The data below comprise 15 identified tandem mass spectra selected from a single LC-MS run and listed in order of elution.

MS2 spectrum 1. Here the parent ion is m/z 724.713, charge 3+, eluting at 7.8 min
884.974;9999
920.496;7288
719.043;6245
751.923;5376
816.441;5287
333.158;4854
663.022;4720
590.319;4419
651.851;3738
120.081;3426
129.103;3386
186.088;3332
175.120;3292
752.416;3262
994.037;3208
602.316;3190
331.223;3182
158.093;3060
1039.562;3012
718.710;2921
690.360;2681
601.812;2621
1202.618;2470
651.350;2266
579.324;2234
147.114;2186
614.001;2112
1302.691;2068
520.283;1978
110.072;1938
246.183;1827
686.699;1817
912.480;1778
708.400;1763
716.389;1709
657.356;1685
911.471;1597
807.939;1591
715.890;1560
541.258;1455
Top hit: NAFAHESGIHQHGVLKDRR
Confidence: probable
Molecular formula: C93H146N34O27 | Cleavages seen: 9 of 18 | Source protein: 2-isopropylmalate synthase (leuA, A0A4P6HM07) | Residues: 293-311
Fragment annotation: 884.974 y15(2+), 920.496 y16(2+), 719.043 precursor-NH3(3+), 751.923 y13(2+), 816.441 y14(2+), 333.158 b3, 663.022 y17(3+), 120.081 immonium F, 186.088 b2, 175.120 y1, 994.037 y17(2+), 331.223 y2, 158.093 a2, 718.710 precursor-H2O(3+), 614.001 y16(3+), 110.072 immonium H, 686.699 y18(3+), 708.400 y12(2+), 911.471 y16-H2O(2+), 807.939 y14-NH3(2+), 541.258 b5

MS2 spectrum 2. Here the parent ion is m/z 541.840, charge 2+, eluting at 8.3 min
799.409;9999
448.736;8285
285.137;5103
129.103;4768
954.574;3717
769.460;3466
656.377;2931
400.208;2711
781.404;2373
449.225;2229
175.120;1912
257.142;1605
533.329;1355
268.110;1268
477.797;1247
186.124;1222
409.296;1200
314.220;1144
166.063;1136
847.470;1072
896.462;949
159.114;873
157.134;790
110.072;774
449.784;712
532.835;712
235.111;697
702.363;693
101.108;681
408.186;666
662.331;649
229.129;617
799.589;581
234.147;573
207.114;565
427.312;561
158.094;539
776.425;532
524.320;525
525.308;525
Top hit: KGKIDPVIGR
Confidence: secure
Molecular formula: C48H87N15O13 | Cleavages seen: 5 of 9 | Source protein: Chaperone protein ClpB (clpB, A0A4P6HKD8) | Residues: 179-188
Fragment annotation: 954.574 y9, 769.460 y7, 656.377 y6, 175.120 y1, 533.329 precursor-NH3(2+), 477.797 y9(2+), 186.124 b2, 409.296 b4-H2O, 314.220 b3, 532.835 precursor-H2O(2+), 101.108 a1, 158.094 y1-NH3, 524.320 b5-H2O, 525.308 b5-NH3

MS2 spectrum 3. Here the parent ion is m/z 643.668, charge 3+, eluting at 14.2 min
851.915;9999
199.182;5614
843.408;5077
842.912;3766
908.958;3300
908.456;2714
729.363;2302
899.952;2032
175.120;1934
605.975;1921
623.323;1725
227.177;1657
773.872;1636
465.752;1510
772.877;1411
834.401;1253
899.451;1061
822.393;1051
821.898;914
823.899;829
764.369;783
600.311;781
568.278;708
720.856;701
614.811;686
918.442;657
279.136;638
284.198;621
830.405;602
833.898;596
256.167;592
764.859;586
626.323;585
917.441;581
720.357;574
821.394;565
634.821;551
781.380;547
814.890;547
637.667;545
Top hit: ILGTSPDSIDRAENRER
Confidence: secure
Molecular formula: C78H133N27O30 | Cleavages seen: 8 of 16 | Source protein: Carbamoyl phosphate synthase large chain (carB, A0A4P6HKI8) | Residues: 665-681
Fragment annotation: 851.915 y15(2+), 199.182 a2, 843.408 y15-NH3(2+), 842.912 y15-H2O(2+), 908.958 y16(2+) isotope, 908.456 y16(2+), 729.363 y12(2+), 899.952 y16-NH3(2+), 175.120 y1, 605.975 y16(3+), 623.323 y10(2+), 227.177 b2, 465.752 y7(2+), 772.877 y13(2+), 899.451 y16-H2O(2+), 764.369 y13-NH3(2+), 568.278 y15(3+), 720.856 y12-NH3(2+), 614.811 y10-NH3(2+), 284.198 b3, 720.357 y12-H2O(2+), 814.890 y14-NH3(2+), 637.667 precursor-H2O(3+)

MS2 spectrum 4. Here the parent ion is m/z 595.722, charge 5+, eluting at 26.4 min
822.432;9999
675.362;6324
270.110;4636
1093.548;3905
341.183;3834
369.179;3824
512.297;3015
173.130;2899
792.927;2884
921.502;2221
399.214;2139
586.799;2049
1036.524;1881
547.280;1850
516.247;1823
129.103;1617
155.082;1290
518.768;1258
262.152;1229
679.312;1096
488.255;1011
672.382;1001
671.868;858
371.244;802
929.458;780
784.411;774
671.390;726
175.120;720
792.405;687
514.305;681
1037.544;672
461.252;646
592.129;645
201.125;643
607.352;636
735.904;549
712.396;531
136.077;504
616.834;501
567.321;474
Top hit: QM(ox)SLLLRRPPGREAYPGDVFYLHSR
Confidence: probable
Molecular formula: C133H208N40O36S | Cleavages seen: 9 of 24 | Source protein: ATP synthase subunit alpha (atpA, A0A4P6HP40) | Residues: 272-296
Fragment annotation: 822.432 y6, 675.362 y5, 270.110 internal PGD, 1093.548 y9, 369.179 internal PGDV, 512.297 y4, 173.130 internal SL-CO, 921.502 y7, 399.214 y3, 586.799 y10-H2O(2+), 1036.524 y8, 547.280 y9(2+), 516.247 internal PGDVF, 155.082 internal PG, 518.768 y8(2+), 262.152 y2, 679.312 internal PGDVFY, 175.120 y1, 461.252 y7(2+), 201.125 internal SL, 136.077 immonium Y

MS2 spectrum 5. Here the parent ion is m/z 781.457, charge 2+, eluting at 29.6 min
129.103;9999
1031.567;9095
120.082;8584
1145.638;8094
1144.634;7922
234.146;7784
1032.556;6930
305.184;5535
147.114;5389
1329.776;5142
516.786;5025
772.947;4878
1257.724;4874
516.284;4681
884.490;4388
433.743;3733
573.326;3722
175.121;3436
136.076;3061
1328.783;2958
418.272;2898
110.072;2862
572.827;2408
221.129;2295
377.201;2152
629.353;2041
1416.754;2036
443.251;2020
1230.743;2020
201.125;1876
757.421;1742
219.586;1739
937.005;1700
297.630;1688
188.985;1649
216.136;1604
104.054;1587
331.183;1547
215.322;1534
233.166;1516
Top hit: RVSPETTLFIIASK
Confidence: probable
Molecular formula: C71H120N18O21 | Cleavages seen: 6 of 13 | Source protein: Glucose-6-phosphate isomerase (pgi, A0A4P6HNT4) | Residues: 193-206
Fragment annotation: 129.103 y1-H2O, 1031.567 b9, 120.082 immonium F, 1145.638 b10 isotope, 1144.634 b10, 234.146 y2, 305.184 y3, 147.114 y1, 516.786 b9(2+) isotope, 772.947 precursor-NH3(2+), 1257.724 b11, 516.284 b9(2+), 884.490 b8, 433.743 b8-H2O(2+), 1328.783 b12, 418.272 y4, 572.827 b10(2+), 377.201 b7-H2O(2+), 216.136 y2-H2O

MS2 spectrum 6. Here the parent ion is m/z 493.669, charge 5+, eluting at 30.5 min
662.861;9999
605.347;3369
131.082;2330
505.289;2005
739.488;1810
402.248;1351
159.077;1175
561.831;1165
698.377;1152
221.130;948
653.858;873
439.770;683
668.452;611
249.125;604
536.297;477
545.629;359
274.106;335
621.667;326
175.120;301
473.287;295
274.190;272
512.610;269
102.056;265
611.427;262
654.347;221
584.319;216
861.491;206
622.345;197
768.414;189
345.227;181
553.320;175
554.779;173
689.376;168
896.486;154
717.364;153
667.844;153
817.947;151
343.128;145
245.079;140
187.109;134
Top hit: HINDRFLPDKAIDVIDEAGAVR
Confidence: probable
Molecular formula: C108H174N32O34 | Cleavages seen: 12 of 21 | Source protein: ATP-dependent Clp protease ATP-binding subunit ClpA (clpA, A0A4P6HKV8) | Residues: 384-405
Fragment annotation: 402.248 y4, 545.629 b14(3+), 621.667 b16(3+), 175.120 y1, 473.287 y5, 274.190 y2, 512.610 b13(3+), 102.056 immonium E, 654.347 b11(2+), 584.319 y6-H2O, 768.414 b13(2+), 345.227 y3, 554.779 b9(2+), 896.486 b7, 717.364 y7, 817.947 b14(2+)

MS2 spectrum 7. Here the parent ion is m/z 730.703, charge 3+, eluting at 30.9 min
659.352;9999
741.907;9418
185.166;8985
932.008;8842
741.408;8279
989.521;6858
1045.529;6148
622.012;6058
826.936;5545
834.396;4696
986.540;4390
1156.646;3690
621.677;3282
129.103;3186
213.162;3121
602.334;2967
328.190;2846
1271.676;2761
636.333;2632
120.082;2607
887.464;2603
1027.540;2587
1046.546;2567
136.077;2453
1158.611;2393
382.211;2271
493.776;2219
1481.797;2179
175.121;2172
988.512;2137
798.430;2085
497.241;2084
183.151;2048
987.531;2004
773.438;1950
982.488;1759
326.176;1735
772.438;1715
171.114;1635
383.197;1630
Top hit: MPSAVGYQPTLGTDLGGLQER
Confidence: probable
Molecular formula: C94H152N26O32S | Cleavages seen: 9 of 20 | Source protein: ATP synthase subunit beta (atpD, A0A4P6I4U9) | Residues: 272-292
Fragment annotation: 659.352 y6, 1045.529 y10, 834.396 b8, 602.334 y5, 887.464 y8, 1027.540 y10-H2O, 136.077 immonium Y, 1158.611 y11, 175.121 y1, 988.512 y9, 772.438 y7
Another precursor seems to contribute: VIDPLGNPIDGLGPVEAKETR [z=3] - 213.162 b2, 328.190 b3, 986.540 y9, 1156.646 y11, 1271.676 y12

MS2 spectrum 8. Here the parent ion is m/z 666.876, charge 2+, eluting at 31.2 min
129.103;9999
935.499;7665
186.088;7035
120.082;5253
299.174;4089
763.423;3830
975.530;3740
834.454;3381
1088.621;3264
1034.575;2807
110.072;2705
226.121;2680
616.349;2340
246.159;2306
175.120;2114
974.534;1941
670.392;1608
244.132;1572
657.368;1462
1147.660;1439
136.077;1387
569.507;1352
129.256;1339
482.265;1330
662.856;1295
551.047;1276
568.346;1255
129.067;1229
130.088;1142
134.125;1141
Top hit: GQLVTAFALADAR
Confidence: probable
Molecular formula: C59H97N17O18 | Cleavages seen: 8 of 12 | Source protein: ATP synthase subunit delta (atpH, A0A4V0YR96) | Residues: 113-125
Fragment annotation: 935.499 y9, 186.088 b2, 120.082 immonium F, 299.174 b3, 763.423 y7, 834.454 y8, 1034.575 y10, 616.349 y6, 246.159 y2, 175.120 y1, 1147.660 y11, 482.265 b5-NH3

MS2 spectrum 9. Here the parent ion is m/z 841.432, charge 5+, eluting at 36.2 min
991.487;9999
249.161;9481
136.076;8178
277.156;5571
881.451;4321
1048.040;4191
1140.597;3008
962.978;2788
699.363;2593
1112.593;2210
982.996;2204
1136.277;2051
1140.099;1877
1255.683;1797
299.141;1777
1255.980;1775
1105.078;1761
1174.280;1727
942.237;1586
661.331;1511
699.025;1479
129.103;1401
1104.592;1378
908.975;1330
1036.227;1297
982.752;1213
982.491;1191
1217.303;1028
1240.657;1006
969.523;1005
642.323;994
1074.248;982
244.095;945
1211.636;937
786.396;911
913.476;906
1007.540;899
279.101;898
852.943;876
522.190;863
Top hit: IYYDQDADLSLLADKTVAIIGYGSQGHAHAQNLRDSGVK
Confidence: probable
Molecular formula: C184H288N52O61 | Cleavages seen: 11 of 38 | Source protein: Ketol-acid reductoisomerase (NADP(+)) (ilvC, A0A4P6I1G9) | Residues: 3-41
Fragment annotation: 991.487 y19(2+), 249.161 a2, 136.076 immonium Y, 277.156 b2, 881.451 y17(2+), 1048.040 y20(2+), 1140.597 b21(2+) isotope, 962.978 b17(2+), 699.363 y20(3+) isotope, 982.996 y19-NH3(2+), 1140.099 b21(2+), 1174.280 y34(3+), 661.331 y19(3+), 699.025 y20(3+), 129.103 y1-H2O, 1104.592 y21(2+), 1036.227 y30(3+), 982.491 y19-H2O(2+), 969.523 y28(3+), 642.323 y18(3+), 244.095 internal DQ, 279.101 internal YD, 852.943 y16(2+), 522.190 internal YDQD

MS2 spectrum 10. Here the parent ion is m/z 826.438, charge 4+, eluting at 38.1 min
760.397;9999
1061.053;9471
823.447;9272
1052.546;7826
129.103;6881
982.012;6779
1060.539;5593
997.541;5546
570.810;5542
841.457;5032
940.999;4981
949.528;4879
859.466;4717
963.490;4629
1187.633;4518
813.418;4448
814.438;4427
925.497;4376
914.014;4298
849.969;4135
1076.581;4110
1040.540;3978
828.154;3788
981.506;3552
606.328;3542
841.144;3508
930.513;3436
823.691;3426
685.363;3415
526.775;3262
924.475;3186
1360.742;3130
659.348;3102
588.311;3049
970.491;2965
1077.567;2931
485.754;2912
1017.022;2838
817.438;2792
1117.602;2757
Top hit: DQKEIAQVGTISANSDATIGNIIAEAM(ox)NKVGK
Confidence: probable
Molecular formula: C138H236N40O51S | Cleavages seen: 10 of 31 | Source protein: Chaperonin GroEL (groL, A0A4V0YRB5) | Residues: 140-171
Fragment annotation: 823.447 y16(2+), 1052.546 b10-H2O, 129.103 y1-H2O, 982.012 y19(2+) isotope, 1060.539 y21(2+), 963.490 y9, 813.418 b7, 814.438 y16-H2O(2+), 1076.581 y10, 981.506 y19(2+), 685.363 b6, 526.775 b10-H2O(2+), 924.475 y18(2+), 1360.742 y13, 1017.022 y20(2+)

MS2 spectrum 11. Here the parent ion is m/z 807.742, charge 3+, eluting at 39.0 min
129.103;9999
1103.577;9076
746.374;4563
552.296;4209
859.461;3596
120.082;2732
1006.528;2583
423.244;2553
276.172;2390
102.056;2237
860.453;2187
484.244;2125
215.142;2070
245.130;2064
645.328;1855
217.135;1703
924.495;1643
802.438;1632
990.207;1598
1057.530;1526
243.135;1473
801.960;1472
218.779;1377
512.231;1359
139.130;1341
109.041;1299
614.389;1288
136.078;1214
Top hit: ELSTAMETEVNLPFITADASGPK
Confidence: probable
Molecular formula: C105H169N25O38S | Cleavages seen: 6 of 22 | Source protein: Chaperone protein DnaK (dnaK, A0A4P6HJ80) | Residues: 265-287
Fragment annotation: 129.103 y1-H2O, 1103.577 y11, 746.374 y8, 552.296 y11(2+), 859.461 y9, 120.082 immonium F, 1006.528 y10, 102.056 a1, 484.244 b5-H2O, 215.142 a2, 245.130 internal PF, 645.328 y7, 217.135 internal PF-CO, 243.135 b2

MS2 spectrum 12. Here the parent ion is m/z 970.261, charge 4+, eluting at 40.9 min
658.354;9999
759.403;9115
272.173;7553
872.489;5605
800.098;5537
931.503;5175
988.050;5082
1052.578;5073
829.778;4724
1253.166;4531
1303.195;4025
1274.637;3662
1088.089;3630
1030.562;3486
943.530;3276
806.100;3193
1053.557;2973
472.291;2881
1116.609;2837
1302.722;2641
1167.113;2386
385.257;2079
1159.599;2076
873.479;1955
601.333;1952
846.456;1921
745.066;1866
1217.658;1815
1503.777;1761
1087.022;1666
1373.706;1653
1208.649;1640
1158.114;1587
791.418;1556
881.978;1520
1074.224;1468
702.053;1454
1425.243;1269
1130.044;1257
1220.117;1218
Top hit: AGDVVMVRPGERIPVDAVIEAGTTAVDESALTGESLPR
Confidence: secure
Molecular formula: C165H277N47O58S | Cleavages seen: 21 of 37 | Source protein: P-type Zn(2+) transporter (C3Y92_13170, A0A4P6HM71) | Residues: 150-187
Fragment annotation: 658.354 y6, 759.403 y7, 272.173 y2, 872.489 y8, 931.503 b18(2+), 988.050 b19(2+), 1052.578 b20(2+), 1253.166 b25(2+), 1274.637 y12, 1088.089 b21(2+), 1030.562 y10, 943.530 y9, 472.291 y4, 1116.609 b22(2+), 1302.722 b26(2+), 1167.113 b23(2+), 385.257 y3, 1159.599 y11, 601.333 y5, 846.456 b16(2+), 1217.658 b24(2+), 1503.777 b30(2+), 1373.706 y13, 1208.649 b24-H2O(2+), 1158.114 b23-H2O(2+), 881.978 b17(2+), 1074.224 b32(3+), 702.053 b20(3+)

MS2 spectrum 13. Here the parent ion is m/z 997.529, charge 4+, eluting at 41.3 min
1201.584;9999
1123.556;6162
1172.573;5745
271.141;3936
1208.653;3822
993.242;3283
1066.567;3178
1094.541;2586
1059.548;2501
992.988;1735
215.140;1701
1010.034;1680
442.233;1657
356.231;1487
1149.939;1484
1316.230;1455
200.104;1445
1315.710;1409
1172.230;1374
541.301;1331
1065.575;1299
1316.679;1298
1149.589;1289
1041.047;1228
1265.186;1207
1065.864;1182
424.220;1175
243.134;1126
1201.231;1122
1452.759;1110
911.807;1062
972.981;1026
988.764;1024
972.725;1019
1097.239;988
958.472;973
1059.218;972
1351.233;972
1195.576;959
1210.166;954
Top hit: EIAQVGTISANSDATIGNIIAEAM(ox)NKVGKEGVITVEEAK
Confidence: probable
Molecular formula: C169H288N46O62S | Cleavages seen: 10 of 38 | Source protein: Chaperonin GroEL (groL, A0A4V0YRB5) | Residues: 143-181
Fragment annotation: 1208.653 y23(2+), 1066.567 y20(2+), 1059.548 y31(3+) isotope, 215.140 a2, 1010.034 y19(2+), 442.233 b4, 1315.710 y25(2+), 541.301 b5, 1149.589 y34(3+), 1265.186 y24(2+), 424.220 b4-H2O, 243.134 b2, 1059.218 y31(3+), 1351.233 y26(2+)

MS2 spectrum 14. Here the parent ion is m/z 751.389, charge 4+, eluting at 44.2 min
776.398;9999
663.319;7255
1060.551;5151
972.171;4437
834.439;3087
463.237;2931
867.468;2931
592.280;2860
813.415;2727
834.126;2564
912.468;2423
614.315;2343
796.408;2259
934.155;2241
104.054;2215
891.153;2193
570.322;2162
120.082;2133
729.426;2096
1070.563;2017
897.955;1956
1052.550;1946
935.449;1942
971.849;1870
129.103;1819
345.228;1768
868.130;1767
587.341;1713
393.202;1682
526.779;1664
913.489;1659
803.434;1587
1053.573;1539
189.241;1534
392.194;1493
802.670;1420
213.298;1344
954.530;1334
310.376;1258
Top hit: DQKEIAQVGTISANSDATIGNIIAEAMNK
Confidence: probable
Molecular formula: C125H212N36O47S | Cleavages seen: 10 of 28 | Source protein: Chaperonin GroEL (groL, A0A4V0YRB5) | Residues: 140-168
Fragment annotation: 776.398 y7, 663.319 y6, 1060.551 y10, 463.237 y4, 592.280 y5, 813.415 b7, 912.468 b8, 614.315 b5, 104.054 immonium M, 1070.563 b10, 1052.550 b10-H2O, 129.103 y1-H2O, 526.779 b10-H2O(2+), 392.194 y3

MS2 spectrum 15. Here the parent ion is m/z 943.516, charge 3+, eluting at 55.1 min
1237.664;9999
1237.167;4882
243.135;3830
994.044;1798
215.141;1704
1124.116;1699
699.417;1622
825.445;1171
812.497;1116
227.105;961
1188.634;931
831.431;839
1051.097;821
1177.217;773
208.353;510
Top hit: ELIPEFLGFVRGVVDTEDLPLNISR
Confidence: probable
Molecular formula: C129H206N32O39 | Cleavages seen: 7 of 24 | Source protein: Chaperone protein HtpG (htpG, A0A4P6HHB8) | Residues: 303-327
Fragment annotation: 1237.664 y22(2+) isotope, 1237.167 y22(2+), 243.135 b2, 994.044 y18(2+), 215.141 a2, 1124.116 y20(2+), 699.417 y6, 812.497 y7, 227.105 internal PE, 1188.634 y21(2+)

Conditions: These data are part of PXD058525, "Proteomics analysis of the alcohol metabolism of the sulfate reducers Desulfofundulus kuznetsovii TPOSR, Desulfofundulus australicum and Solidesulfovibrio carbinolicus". The sample: material: cells; genotype: wild type; treatment: electron donor: ethanol; dose: 20 mM; medium: sulfate basal medium with cobalt and vitamin B12; time: mid-exponential phase. Protein digestion was performed with trypsin. Instrument used: Orbitrap Exploris 480. Fragmentation used: HCD.